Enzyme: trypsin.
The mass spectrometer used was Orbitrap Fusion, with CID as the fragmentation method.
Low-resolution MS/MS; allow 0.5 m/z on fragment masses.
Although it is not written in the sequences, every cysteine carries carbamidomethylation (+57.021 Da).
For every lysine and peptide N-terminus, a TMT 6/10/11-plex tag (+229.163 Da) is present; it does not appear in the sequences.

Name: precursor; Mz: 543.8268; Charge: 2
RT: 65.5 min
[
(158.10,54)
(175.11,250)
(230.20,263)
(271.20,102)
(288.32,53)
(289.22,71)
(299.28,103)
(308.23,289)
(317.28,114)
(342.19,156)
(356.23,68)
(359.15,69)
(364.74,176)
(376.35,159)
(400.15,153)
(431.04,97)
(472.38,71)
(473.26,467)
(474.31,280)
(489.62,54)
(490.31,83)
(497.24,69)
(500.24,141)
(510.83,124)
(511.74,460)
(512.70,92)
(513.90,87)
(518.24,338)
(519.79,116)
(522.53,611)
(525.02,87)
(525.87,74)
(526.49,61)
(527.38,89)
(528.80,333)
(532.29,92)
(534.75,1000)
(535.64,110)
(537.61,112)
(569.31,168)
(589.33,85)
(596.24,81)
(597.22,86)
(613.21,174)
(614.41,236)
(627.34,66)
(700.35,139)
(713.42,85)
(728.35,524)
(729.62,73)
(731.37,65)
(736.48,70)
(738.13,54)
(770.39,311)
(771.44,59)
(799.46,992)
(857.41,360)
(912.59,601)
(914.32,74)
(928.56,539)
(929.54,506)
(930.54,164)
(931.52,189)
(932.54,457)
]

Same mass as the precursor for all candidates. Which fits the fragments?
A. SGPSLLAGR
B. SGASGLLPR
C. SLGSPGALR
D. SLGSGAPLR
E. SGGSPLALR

The answer is E.

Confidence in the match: 99%
Matched peaks: p-H2O++ (534.75); b7 (799.46); b8 (912.59); b6 (728.35); b4 (518.24); y8 (770.39); y1 (175.11); y5 (569.31); y3-NH3 (342.19); b4-H2O (500.24); a6 (700.35); b1 (317.28); y2-NH3 (271.20); b5-H2O (597.22); y7 (713.42); a1 (289.22); y4 (472.38); y3 (359.15); b2-H2O (356.23); y1-NH3 (158.10); y2 (288.32)